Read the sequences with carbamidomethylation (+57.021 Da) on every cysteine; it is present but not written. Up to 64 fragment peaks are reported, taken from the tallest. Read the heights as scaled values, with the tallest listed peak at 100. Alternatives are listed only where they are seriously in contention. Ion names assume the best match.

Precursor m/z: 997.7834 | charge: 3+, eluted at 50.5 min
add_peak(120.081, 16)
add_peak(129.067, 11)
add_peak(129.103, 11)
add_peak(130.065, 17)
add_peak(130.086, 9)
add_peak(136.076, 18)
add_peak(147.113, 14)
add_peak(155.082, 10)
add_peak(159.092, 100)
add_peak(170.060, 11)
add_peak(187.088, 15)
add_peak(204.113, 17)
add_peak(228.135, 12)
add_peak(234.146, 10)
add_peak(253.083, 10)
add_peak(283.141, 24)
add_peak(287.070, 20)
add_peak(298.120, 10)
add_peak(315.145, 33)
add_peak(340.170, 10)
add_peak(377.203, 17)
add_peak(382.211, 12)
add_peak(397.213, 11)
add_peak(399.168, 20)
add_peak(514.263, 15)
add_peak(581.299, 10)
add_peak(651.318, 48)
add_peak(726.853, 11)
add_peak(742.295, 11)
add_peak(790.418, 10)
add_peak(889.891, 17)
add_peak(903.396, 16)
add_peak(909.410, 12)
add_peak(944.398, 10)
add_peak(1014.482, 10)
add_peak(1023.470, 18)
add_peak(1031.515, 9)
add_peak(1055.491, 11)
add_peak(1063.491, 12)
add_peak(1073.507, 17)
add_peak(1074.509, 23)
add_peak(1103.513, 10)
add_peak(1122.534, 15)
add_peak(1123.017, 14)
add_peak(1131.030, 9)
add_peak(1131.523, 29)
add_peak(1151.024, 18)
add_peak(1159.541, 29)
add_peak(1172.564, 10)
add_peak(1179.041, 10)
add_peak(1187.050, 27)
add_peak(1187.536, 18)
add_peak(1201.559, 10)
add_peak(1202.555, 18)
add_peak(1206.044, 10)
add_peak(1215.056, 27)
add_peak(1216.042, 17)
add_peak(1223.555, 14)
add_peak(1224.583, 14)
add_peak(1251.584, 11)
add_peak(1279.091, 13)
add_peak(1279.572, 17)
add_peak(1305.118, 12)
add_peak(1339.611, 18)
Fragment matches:
y1 147.113
y3 377.203
y4 514.263
y5 651.318
y7 903.396
y9 1073.507
y10 1202.555
y11 1339.611
y12++ 726.853
y18++ 1074.509
y19++ 1131.523
y1-H2O 129.103
y1-NH3 130.086
y2-NH3++ 130.065
y9-H2O 1055.491
y19-NH3++ 1123.017
y20-H2O++ 1151.024
y21-H2O++ 1215.056
y22-H2O++ 1279.091
y22-NH3++ 1279.572
b3-H2O 399.168
internal-WQ 315.145
imm. F 120.081
imm. W 159.092
Candidates, best first:
- ETWQQGNTFTCSVLHEGLHN[+0.9840]HHTEK (85%)
Modified residues: deamidation on N20 | Chemical formula: C128H187N39O43S | Calculated mass: 2990.3366 Da | Precursor mass error: -2.7 ppm | Explained intensity: 50% | Precursor neutral mass: 2990.328 Da

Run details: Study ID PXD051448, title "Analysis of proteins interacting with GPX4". The sample originates from Homo sapiens. Recorded for this sample: strain: HEK293T; material: cell lysate; genotype: overexpression of Flag-GPX4; extract: anti-Flag immunoprecipitation. Protein cleavage by trypsin. Which instrument and fragmentation? LTQ Orbitrap and HCD.